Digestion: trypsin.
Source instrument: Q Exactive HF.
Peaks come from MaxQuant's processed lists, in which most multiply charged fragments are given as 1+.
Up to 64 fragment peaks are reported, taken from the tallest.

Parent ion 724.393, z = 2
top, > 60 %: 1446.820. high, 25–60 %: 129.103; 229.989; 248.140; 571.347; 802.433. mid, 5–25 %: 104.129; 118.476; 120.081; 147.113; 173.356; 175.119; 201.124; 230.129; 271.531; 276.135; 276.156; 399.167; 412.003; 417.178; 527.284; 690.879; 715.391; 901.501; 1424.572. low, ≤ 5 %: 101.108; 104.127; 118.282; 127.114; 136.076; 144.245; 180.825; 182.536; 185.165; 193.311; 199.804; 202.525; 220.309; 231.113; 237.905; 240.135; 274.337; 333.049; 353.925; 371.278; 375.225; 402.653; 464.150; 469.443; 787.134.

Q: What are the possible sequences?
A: QFSALVGSSPVVEK (0.99)

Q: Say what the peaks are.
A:
m/z 147.113: y1+
m/z 276.156: y2+
m/z 375.225: y3+
m/z 571.347: y5+
m/z 802.433: y8+
m/z 901.501: y9+
m/z 276.135: b2+
m/z 129.103: y1-H2O+
m/z 417.178: b4-NH3+
m/z 248.140: a2+
m/z 715.391: p-H2O++
m/z 101.108: imm(K)
m/z 120.081: imm(F)

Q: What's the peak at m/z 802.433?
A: m/z 802.433 is due to y8+, that is, the last 8 residues (GSSPVVEK), charge 1+.

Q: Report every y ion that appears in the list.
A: y1, y2, y3, y5, y8 and y9.

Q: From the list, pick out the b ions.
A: b2.

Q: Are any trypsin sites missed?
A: No, none.